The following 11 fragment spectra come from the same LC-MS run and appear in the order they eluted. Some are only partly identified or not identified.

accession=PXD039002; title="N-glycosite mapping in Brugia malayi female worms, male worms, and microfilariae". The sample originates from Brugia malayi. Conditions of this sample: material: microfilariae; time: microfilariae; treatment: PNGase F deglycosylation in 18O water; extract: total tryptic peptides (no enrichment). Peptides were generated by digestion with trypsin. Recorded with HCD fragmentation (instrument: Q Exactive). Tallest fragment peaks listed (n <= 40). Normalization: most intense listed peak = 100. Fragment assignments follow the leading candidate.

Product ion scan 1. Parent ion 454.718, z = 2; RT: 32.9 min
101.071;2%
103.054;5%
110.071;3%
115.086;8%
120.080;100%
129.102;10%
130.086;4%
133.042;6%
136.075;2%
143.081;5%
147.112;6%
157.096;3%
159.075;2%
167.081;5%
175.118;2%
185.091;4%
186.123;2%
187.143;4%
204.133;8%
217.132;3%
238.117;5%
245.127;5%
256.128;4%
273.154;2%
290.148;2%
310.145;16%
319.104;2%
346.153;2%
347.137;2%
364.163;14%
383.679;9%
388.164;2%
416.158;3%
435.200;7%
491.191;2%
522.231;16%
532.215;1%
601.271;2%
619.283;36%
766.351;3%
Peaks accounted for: {"a2": 115.086, "imm. F": 120.080, "y1-18": 129.102, "y1-17": 130.086, "imm. C(cam)": 133.042, "b2": 143.081, "y1": 147.112, "int PS-28": 157.096, "int SA": 159.075, "int PS-18": 167.081, "int PS": 185.091, "y2-18": 186.123, "y2": 204.133, "int FP-28": 217.132, "int PSA-18": 238.117, "int FP": 245.127, "int PSA": 256.128, "b3": 290.148, "y6^2+": 310.145, "int SAC(+57.02)": 319.104, "y3-18": 346.153, "y3-17": 347.137, "y3": 364.163, "y7^2+": 383.679, "int PSAC(+57.02)": 416.158, "y4": 435.200, "y5": 522.231, "y6-18": 601.271, "y6": 619.283, "y7": 766.351}
Potential peptides:
- AAFPSAC(+57.02)GK - 0.99
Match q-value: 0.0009

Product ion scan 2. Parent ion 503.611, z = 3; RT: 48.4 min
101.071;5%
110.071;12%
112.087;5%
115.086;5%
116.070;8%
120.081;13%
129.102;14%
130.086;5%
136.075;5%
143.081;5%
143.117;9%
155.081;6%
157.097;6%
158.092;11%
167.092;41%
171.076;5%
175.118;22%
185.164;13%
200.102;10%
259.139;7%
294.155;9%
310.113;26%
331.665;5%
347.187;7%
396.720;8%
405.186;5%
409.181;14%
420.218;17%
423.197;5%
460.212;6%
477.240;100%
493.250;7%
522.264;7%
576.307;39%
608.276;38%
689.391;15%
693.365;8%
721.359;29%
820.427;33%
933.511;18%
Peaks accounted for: {"imm. Q": 101.071, "imm. H": 110.071, "imm. R-17": 112.087, "int VG-28": 129.102, "int VG": 157.097, "y1-17": 158.092, "y1": 175.118, "b2": 200.102, "y2-17": 259.139, "int VH(+57.02)": 294.155, "int H(+57.02)D": 310.113, "int VH(+57.02)D": 409.181, "y4": 420.218, "int H(+57.02)DI": 423.197, "y5-17": 460.212, "y5": 477.240, "b4": 493.250, "int VH(+57.02)DI": 522.264, "y6": 576.307, "b5": 608.276, "y7": 689.391, "a6": 693.365, "b6": 721.359, "b7": 820.427, "b8": 933.511}
Potential peptides:
- AQVH(+57.02)DIVLVGGSTR - 0.70

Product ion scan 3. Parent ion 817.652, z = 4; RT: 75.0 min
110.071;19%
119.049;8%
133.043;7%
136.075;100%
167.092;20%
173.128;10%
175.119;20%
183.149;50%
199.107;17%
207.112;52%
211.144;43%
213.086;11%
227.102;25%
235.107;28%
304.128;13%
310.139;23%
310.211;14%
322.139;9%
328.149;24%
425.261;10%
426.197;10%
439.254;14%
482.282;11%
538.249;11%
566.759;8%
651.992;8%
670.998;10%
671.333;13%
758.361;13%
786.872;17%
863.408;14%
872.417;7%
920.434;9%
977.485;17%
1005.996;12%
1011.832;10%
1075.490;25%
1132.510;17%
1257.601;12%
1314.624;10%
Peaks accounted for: {"imm. H": 110.071, "imm. C(cam)": 133.043, "imm. Y": 136.075, "y1": 175.119, "int PI-28": 183.149, "int EP-28": 199.107, "a2": 207.112, "int PI": 211.144, "int PD": 213.086, "int EP": 227.102, "b2": 235.107, "b3-18": 304.128, "int PET-18": 310.139, "int LVP": 310.211, "b3": 322.139, "int PET": 328.149, "y3": 425.261, "int PIVE": 439.254, "y9^2+": 538.249, "y17^3+": 651.992, "y13^2+": 758.361, "y7": 863.408, "y15^2+": 872.417, "y17^2+": 977.485, "y26^3+": 1011.832, "y9": 1075.490, "b11": 1314.624}
Potential peptides:
- YASIC(+57.02)QQH(+57.02)GLVPIVEPETLPDGEHDLHR - 0.25

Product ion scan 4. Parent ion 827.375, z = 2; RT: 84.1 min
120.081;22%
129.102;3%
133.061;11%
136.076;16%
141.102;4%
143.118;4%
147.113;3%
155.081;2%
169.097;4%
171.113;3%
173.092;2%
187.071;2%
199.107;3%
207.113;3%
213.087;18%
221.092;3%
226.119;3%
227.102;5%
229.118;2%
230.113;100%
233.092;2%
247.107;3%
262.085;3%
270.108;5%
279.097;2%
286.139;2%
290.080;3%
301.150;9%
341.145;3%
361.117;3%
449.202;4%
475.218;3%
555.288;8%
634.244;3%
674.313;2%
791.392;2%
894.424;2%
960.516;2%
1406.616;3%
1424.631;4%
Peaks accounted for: {"imm. F": 120.081, "y1": 133.061, "imm. Y": 136.076, "int AP-28": 141.102, "int GL-28": 143.118, "int AT-18": 155.081, "int AP": 169.097, "int GL": 171.113, "int AT": 173.092, "int DA": 187.071, "y2-17": 213.087, "b2": 221.092, "int LD": 229.118, "y2": 230.113, "int GLD": 286.139, "y3": 301.150, "b4": 449.202, "b7-18": 674.313, "b8": 791.392, "b15-18": 1406.616, "b15": 1424.631}
Potential peptides:
- YGLDATAVGDEGGFAPN - 0.90
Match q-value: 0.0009

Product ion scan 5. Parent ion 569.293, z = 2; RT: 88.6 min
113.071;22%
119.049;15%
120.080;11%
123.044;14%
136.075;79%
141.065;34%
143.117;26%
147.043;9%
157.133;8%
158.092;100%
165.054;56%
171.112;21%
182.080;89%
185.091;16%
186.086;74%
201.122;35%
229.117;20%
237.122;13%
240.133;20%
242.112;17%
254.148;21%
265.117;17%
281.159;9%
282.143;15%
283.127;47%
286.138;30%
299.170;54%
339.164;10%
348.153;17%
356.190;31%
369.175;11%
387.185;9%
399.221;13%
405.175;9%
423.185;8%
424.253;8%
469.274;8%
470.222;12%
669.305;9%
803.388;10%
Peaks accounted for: {"imm. Y": 136.075, "int IG-28": 143.117, "a2": 158.092, "int IG": 171.112, "y1": 182.080, "b2": 186.086, "int ID-28": 201.122, "int ID": 229.117, "y2-18": 265.117, "b3-18": 281.159, "b3-17": 282.143, "y2": 283.127, "int GID": 286.138, "b3": 299.170, "b4-17": 339.164, "b4": 356.190, "int DLGT": 387.185, "int IGID": 399.221, "y4-18": 423.185, "b5": 469.274, "y6": 669.305}
Potential peptides:
- NAIGIDLGTTY - 0.99
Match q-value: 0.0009

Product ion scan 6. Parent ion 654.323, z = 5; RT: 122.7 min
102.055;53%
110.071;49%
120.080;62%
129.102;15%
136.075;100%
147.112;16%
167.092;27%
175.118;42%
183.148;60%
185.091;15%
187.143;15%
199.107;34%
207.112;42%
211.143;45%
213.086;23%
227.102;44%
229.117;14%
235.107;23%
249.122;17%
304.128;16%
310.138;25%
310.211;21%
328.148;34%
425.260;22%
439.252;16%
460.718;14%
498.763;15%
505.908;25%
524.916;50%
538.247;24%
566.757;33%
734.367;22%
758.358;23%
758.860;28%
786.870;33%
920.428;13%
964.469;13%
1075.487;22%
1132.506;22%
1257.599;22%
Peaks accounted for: {"imm. E": 102.055, "imm. H": 110.071, "imm. Y": 136.075, "y1": 175.118, "int PI-28": 183.148, "int PD-28": 185.091, "int EP-28": 199.107, "a2": 207.112, "int PI": 211.143, "int PD": 213.086, "int EP": 227.102, "int VE": 229.117, "b2": 235.107, "b3-18": 304.128, "int PET-18": 310.138, "int LVP": 310.211, "int PET": 328.148, "y3": 425.260, "int PIVE": 439.252, "y7^2+": 460.718, "y13^3+": 524.916, "y9^2+": 566.757, "y5": 734.367, "y13^2+": 786.870, "y7": 920.428, "y9": 1132.506, "b11": 1257.599}
Potential peptides:
- YASIC(+57.02)QQHGLVPIVEPETLPDGEH(+57.02)DLHR - 0.35

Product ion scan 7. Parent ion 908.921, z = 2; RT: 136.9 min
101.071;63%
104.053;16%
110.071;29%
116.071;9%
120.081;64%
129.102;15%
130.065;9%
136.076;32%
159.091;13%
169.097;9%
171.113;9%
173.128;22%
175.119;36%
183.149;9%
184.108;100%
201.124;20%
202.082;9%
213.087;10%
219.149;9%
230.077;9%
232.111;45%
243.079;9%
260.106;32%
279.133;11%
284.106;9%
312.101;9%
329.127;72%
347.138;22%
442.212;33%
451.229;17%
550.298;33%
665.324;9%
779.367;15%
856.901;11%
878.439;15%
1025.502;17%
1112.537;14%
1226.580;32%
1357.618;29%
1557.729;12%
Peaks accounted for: {"a1": 101.071, "imm. M": 104.053, "imm. F": 120.081, "int SI-28": 173.128, "y1": 175.119, "int SI": 201.124, "int NS": 202.082, "int ND": 230.077, "a2": 232.111, "b2": 260.106, "b3-18": 329.127, "b3": 347.138, "b4-18": 442.212, "y3": 451.229, "y4": 550.298, "y5": 665.324, "y6": 779.367, "y7": 878.439, "y8": 1025.502, "y9": 1112.537, "y10": 1226.580, "y11": 1357.618, "y13": 1557.729}
Potential peptides:
- (+57.02)-AMSIMNSFVNDVFER - 0.40
- AM(+57.02)SIMNSFVNDVFER - 0.35

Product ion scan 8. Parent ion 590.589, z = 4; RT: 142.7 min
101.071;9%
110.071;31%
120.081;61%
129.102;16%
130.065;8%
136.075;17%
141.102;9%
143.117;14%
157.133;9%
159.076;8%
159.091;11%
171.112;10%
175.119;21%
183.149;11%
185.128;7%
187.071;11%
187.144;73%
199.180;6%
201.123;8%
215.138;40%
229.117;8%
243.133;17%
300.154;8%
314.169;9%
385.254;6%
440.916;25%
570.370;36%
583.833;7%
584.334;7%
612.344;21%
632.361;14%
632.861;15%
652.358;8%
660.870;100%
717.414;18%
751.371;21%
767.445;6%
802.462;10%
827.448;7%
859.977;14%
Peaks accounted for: {"int AV-28": 143.117, "int AL-28": 157.133, "int DA-28": 159.076, "int AV": 171.112, "y1": 175.119, "int AL": 185.128, "int DA": 187.071, "a2": 187.144, "int LD-28": 201.123, "b2": 215.138, "int LD": 229.117, "int LE": 243.133, "int ALD": 300.154, "int LEA": 314.169, "y3": 385.254, "y11^3+": 440.916, "y4": 570.370, "y10^2+": 612.344, "y11-17^2+": 652.358, "y11^2+": 660.870, "y12^2+": 717.414, "y14^2+": 802.462, "b8": 827.448, "y15^2+": 859.977}
Potential peptides:
- TLLEALDAVIPPSRPTDK(+57.02)PLR - 0.75

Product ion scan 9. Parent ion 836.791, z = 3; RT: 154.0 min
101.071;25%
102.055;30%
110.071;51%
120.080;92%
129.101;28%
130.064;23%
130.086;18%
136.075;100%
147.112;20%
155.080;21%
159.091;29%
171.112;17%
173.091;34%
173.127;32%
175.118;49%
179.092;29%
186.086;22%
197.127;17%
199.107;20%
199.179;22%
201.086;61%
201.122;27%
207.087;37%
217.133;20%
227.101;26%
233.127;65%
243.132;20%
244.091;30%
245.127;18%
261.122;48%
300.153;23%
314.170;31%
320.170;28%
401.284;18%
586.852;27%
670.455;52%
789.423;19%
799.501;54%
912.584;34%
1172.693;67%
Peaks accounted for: {"imm. E": 102.055, "imm. Y": 136.075, "a2": 173.091, "y1": 175.118, "b2": 201.086, "int LEG": 300.153, "b3": 314.170, "y3": 401.284, "y10^2+": 586.852, "y6": 670.455, "y7": 799.501, "y8": 912.584, "y10": 1172.693}
Potential peptides:
- AELANEEYISLTPYLEGLVILR at M+2 - 0.90
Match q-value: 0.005 | Taxon: Brugia malayi

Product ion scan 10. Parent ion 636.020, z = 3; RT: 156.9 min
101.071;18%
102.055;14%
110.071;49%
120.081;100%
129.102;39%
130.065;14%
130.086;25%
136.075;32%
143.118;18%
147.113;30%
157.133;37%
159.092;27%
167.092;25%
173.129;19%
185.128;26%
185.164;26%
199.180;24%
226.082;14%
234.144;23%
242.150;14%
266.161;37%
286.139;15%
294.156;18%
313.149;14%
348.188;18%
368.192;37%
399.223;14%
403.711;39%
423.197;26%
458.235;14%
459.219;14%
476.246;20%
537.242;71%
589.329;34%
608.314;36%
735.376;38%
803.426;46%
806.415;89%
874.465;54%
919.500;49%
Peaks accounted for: {"imm. Q": 101.071, "imm. E": 102.055, "imm. H": 110.071, "y1-18": 129.102, "y1-17": 130.086, "y1": 147.113, "int AL-28": 157.133, "a1": 167.092, "int AL": 185.128, "y2": 234.144, "int LQ": 242.150, "a2": 266.161, "int ADV": 286.139, "b2": 294.156, "y3": 348.188, "b6^2+": 368.192, "int LADV": 399.223, "b7^2+": 403.711, "b3": 423.197, "y4-18": 458.235, "y4-17": 459.219, "y4": 476.246, "b4": 537.242, "y5": 589.329, "b6": 735.376, "y7": 803.426, "b7": 806.415, "y8": 874.465, "b8": 919.500}
Potential peptides:
- H(+57.02)VENVVALLADVLQNSK - 0.40
- (+57.02)-HVENVVALLADVLQNSK - 0.35

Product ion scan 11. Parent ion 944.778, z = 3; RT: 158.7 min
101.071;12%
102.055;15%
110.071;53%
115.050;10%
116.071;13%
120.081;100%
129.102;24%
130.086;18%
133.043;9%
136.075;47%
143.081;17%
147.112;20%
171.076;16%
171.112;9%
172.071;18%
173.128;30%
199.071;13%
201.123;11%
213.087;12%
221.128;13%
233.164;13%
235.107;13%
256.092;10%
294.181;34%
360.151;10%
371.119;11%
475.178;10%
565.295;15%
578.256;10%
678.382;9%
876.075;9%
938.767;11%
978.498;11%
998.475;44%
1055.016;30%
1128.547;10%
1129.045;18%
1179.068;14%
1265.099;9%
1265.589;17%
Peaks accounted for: {"imm. E": 102.055, "imm. H": 110.071, "int GG": 115.050, "imm. F": 120.081, "y1-18": 129.102, "y1-17": 130.086, "imm. Y": 136.075, "int AA": 143.081, "y1": 147.112, "b2-18": 171.076, "int LG": 171.112, "int NG": 172.071, "y2": 294.181, "b4": 360.151, "b5": 475.178, "y5": 565.295, "y6": 678.382, "prec-17^3+": 938.767, "y8": 978.498, "y18^2+": 998.475, "y19^2+": 1055.016, "y20^2+": 1128.547, "y20^2+ iso1": 1129.045, "y21^2+": 1179.068, "y23^2+": 1265.099}
Potential peptides:
- STNGDTFLGGEDFDNALVHYLAAEFK at M+1 - 0.90
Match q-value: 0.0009 | Taxon: Brugia malayi